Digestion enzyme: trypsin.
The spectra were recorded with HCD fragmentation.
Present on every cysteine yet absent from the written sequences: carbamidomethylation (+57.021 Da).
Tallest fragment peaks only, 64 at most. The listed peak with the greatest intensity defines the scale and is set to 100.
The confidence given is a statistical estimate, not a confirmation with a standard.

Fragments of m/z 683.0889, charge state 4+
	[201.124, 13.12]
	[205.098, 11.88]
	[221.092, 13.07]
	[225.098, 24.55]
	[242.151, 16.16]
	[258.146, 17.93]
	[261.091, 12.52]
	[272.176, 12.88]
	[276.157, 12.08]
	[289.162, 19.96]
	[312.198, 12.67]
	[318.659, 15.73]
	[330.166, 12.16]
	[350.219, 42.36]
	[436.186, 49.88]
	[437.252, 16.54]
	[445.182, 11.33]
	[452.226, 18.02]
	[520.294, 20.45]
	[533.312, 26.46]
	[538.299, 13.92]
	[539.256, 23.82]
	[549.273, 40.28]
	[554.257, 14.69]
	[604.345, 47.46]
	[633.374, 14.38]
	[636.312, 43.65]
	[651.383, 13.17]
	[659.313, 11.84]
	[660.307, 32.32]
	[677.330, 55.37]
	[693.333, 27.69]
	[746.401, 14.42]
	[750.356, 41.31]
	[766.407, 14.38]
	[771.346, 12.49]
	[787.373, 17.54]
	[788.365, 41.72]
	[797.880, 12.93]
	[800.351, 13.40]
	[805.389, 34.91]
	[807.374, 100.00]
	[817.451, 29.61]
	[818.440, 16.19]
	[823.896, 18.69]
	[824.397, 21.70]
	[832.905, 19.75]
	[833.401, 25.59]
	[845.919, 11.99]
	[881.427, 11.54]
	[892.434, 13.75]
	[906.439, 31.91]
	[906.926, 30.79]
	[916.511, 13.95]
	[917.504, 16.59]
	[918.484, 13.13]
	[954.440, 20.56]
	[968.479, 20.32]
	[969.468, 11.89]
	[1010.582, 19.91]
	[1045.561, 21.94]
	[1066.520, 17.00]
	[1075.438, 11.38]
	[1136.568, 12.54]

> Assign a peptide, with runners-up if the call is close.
{"VIHSTIDSDATQSHTAFLQQLCEK": "99%"}

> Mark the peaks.
| m/z | ion |
|---|---|
| 225.098 | int HS |
| 242.151 | int LQ |
| 258.146 | y2-H2O |
| 276.157 | y2 |
| 330.166 | y5-H2O^2+ |
| 350.219 | b3 |
| 436.186 | y3 |
| 437.252 | b4 |
| 520.294 | b5-H2O |
| 538.299 | b5 |
| 549.273 | y4 |
| 633.374 | b6-H2O |
| 651.383 | b6 |
| 659.313 | y5-H2O |
| 660.307 | y5-NH3 |
| 677.330 | y5 |
| 766.407 | b7 |
| 787.373 | y6-H2O |
| 788.365 | y6-NH3 |
| 805.389 | y6 |
| 823.896 | b16-H2O^2+ |
| 824.397 | b16-NH3^2+ |
| 832.905 | b16^2+ |
| 833.401 | b16^2+ isotope |
| 845.919 | y14^2+ |
| 881.427 | y15^2+ |
| 906.439 | b17^2+ |
| 918.484 | y7 |
| 968.479 | b9 |
| 1136.568 | y9 |

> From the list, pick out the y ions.
y2, y3, y4, y5, y6, y7, y9, y14 and y15.